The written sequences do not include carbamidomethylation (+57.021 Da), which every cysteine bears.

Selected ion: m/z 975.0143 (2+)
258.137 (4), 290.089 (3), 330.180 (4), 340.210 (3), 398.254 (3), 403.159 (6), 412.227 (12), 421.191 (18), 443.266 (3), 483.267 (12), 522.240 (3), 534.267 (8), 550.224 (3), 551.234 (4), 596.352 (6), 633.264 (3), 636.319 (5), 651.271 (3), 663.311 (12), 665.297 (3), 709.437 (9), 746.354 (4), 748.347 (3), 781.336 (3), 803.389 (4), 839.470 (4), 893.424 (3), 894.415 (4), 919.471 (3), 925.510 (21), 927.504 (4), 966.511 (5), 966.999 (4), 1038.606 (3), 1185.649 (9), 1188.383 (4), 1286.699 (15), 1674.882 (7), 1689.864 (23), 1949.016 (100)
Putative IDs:
* LFCLETFLSELIAHQK | high
PTMs: only the fixed ones
Calculated monoisotopic mass: 1948.0128 Da
Error: +0.6 ppm
Bond coverage: 11 of 15
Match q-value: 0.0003
Protein: Interferon regulatory factor 6 (Irf6, P97431)
Stretches of unproven order: L1-C3, S9-E10, Q15-K16
Matched peaks:
258.137 4 ?
290.089 3 ?
330.180 4 ?
340.210 3 ?
398.254 3 ?
403.159 6 ?
412.227 12 y(3)
421.191 18 b(3)
443.266 3 ?
483.267 12 y(4)
522.240 3 ?
534.267 8 b(4)
550.224 3 ?
551.234 4 ?
596.352 6 y(5)
633.264 3 ?
636.319 5 ?
651.271 3 ?
663.311 12 b(5)
665.297 3 ?
709.437 9 y(6)
746.354 4 b(6)-H2O
748.347 3 ?
781.336 3 ?
803.389 4 ?
839.470 4 ?
893.424 3 b(7)-H2O
894.415 4 ?
919.471 3 ?
925.510 21 y(8)
927.504 4 ?
966.511 5 precursor-NH3++
966.999 4 ?
1038.606 3 y(9)
1185.649 9 y(10)
1188.383 4 ?
1286.699 15 y(11)
1674.882 7 b(14)
1689.864 23 ?
1949.016 100 precursor

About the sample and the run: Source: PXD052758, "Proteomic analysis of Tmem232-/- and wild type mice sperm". Species: Mus musculus. Conditions of this sample: material: sperm from caudal epididymis; time: 8 weeks old; multiplexed genotypes: Tmem232 knockout and wild type. Digestion: trypsin. Acquisition instrument: timsTOF Pro. Charge deconvolution was applied to those fragments whose charge was readable.